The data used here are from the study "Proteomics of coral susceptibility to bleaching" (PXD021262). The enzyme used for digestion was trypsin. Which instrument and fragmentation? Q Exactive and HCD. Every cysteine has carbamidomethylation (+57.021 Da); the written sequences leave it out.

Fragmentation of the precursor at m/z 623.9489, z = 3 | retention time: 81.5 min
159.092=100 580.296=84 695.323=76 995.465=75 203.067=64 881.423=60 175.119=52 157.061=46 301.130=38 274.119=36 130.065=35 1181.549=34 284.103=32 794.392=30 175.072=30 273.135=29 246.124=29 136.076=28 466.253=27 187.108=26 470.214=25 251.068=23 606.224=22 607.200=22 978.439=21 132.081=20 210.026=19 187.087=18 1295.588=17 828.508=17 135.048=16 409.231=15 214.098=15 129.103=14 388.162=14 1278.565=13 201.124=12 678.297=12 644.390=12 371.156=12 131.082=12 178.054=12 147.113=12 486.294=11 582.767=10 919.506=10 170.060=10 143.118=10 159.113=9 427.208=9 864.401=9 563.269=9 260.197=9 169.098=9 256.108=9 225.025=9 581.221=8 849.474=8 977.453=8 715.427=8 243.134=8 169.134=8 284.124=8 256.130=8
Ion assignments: y1 +R = 175.119, y3 +PH = 409.231, y4 +G = 466.253, y5 +N = 580.296, y6 +D = 695.323, y7 +V = 794.392, y8 +S = 881.423, y9 +N = 995.465, y10 +W = 1181.549, y11 +N = 1295.588, b2 +SD = 203.067, y5-NH3 = 563.269, y6-NH3 = 678.297, y8-NH3 = 864.401, y9-H2O = 977.453, y9-NH3 = 978.439, y10-NH3(2+) = 582.767, y11-NH3 = 1278.565, b3-H2O = 284.124, b4-H2O = 371.156, a2 = 175.072, internal VS-CO = 159.113, internal VS-H2O = 169.098, internal VS = 187.108, internal SW-CO = 246.124, internal SW-H2O = 256.108, internal WN-CO = 273.135, internal SW = 274.119, internal WN = 301.130, internal SWN = 388.162, immonium W = 159.092
Candidate: SDVSWNWNSVDNGPHR (almost certain)
Molecular formula: C80H112N26O27; Intensity explained: 65%; Backbone bonds with an ion: 11 of 15; Measured neutral mass: 1868.825 Da; Order not shown by the fragments: S1-D2, V3-W5, P14-H15